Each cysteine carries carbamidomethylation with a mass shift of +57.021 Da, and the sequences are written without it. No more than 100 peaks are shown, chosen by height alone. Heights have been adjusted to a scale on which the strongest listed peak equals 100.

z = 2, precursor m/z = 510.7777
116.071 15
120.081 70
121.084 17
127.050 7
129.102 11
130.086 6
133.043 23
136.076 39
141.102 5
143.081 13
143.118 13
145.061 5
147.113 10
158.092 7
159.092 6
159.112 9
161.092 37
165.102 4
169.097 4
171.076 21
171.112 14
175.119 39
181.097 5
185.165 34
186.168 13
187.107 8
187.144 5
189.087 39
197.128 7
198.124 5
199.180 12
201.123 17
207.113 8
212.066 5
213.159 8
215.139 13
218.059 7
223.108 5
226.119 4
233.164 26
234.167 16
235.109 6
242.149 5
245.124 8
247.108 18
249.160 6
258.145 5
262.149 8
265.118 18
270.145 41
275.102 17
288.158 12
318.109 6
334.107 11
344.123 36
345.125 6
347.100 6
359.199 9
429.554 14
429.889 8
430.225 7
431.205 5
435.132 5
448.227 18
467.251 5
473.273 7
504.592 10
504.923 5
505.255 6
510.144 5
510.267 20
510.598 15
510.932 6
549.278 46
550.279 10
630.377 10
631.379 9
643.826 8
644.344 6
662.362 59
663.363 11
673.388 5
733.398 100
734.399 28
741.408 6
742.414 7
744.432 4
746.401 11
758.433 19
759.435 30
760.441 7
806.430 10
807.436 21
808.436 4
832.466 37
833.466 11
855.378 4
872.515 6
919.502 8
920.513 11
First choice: TSVALTWSR
How sure: very high, 99%
PTMs: none | Monoisotopic mass: 1019.5400 Da | Precursor mass error: +0.8 ppm | Intensity explained: 39% | Bond coverage: 8 of 8 | Protein match: Contactin-1 (CNTN1, Q12860) | Residues: 618-626 | Protein's organism: Homo sapiens | Residues whose order the peaks leave open: none
Peaks accounted for: 175.119 [y1] | 262.149 [y2] | 448.227 [y3] | 549.278 [y4] | 662.362 [y5] | 733.398 [y6] | 832.466 [y7] | 919.502 [y8] | 189.087 [b2] | 288.158 [b3] | 158.092 [y1-NH3] | 245.124 [y2-NH3] | 430.225 [y3-H2O] | 431.205 [y3-NH3] | 644.344 [y5-H2O] | 171.076 [b2-H2O] | 270.145 [b3-H2O] | 161.092 [a2] | 258.145 [internal SVA] | 159.092 [immonium W] | 550.279 [y4 M+1] | 663.363 [y5 M+1] | 734.399 [y6 M+1] | 833.466 [y7 M+1]

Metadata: Sample: Homo sapiens. Experimental condition: material: urine; clinical group: healthy; extract: protein fraction (ultrafiltration retentate, digested); fraction: fraction 3-5; method: LC-MS/MS, Q Exactive. Dissociation method: HCD.